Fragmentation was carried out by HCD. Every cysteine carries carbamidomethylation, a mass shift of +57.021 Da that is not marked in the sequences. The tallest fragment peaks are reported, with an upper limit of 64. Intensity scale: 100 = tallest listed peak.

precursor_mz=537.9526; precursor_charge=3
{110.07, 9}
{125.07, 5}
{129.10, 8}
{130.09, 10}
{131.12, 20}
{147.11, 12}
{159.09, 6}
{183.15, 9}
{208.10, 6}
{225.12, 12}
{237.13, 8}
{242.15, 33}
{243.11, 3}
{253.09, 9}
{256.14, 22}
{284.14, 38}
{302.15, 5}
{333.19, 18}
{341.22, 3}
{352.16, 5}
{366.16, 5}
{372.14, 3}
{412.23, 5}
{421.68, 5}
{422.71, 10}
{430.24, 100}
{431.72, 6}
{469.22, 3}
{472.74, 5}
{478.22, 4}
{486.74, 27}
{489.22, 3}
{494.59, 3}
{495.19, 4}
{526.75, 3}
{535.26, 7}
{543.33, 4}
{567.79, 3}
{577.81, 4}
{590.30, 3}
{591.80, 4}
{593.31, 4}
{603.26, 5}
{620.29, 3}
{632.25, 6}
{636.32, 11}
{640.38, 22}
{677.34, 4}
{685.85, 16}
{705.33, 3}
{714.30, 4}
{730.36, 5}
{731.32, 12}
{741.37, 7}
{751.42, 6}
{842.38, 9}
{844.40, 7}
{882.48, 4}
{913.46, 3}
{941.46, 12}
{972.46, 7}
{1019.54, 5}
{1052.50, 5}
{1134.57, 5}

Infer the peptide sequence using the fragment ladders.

Neutral precursor mass: 1610.836 Da, from m/z 537.9526 at charge 3+.

y ladder, starting at 19.018 for water plus a proton, read from the C-terminus:
y1 147.11: +128.09 = K
y2 333.19: +186.08 = W
y3 430.24: +97.05 = P
y4 543.33: +113.09 = L/I
y5 640.38: +97.05 = P
y7 882.48: +242.10 = a gap that may be N + Q (this step gives no order)
y8 1019.54: +137.06 = H
y9 1134.57: +115.03 = D
The last y ion falls 477.27 short of MH+, which corresponds to an unread stretch

From a start of one proton (1.007), the b ions read from the N-terminal end:
b2 242.15: +241.14 = a gap that may be L/I + Q (this step gives no order)
b3 341.22: +99.07 = V
b5 593.31: +252.09 = a gap that may be D + H (this step gives no order)
b6 730.36: +137.05 = H
b7 844.40: +114.04 = N
b8 972.46: +128.06 = Q

Given the precursor mass, the b ion at 341.22 and the y ion at 1134.57 break bonds that are 137.06 apart: H

Reading, N- to C-terminus: (241.14 Da)VHDHNQPLPWK (unresolved stretches are given as masses). Read L as L or I.

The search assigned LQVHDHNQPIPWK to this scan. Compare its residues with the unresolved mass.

Gap 241.14 -> LQ (241.143)
Calculated mass 1610.832 Da; observed 1610.836 Da.

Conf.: firm, 99%
Peak identities: 430.24 is y3, 284.14 is PW internal, 242.15 is b2, 486.74 is b8^2+, 256.14 is PW-CO internal, 640.38 is y5, 333.19 is y2, 685.85 is y11^2+, 147.11 is y1, 225.12 is b2-NH3, 636.32 is y10^2+, 422.71 is b7^2+, 130.09 is y1-NH3, 110.07 is immonium H, 253.09 is HD internal, 129.10 is y1-H2O, 237.13 is VH internal, 535.26 is b9^2+, 741.37 is y12-NH3^2+, 972.46 is b8, 844.40 is b7, 159.09 is immonium W, 751.42 is y6-NH3, 412.23 is y3-H2O, 352.16 is VHD internal, 1134.57 is y9, 730.36 is b6, 1052.50 is b9-NH3, 1019.54 is y8, 593.31 is b5, 882.48 is y7, 543.33 is y4, 591.80 is b10^2+, 478.22 is b8-NH3^2+, 677.34 is y11-NH3^2+, 526.75 is b9-NH3^2+, 341.22 is b3, 243.11 is NQ internal, 489.22 is VHDH internal, 567.79 is y9^2+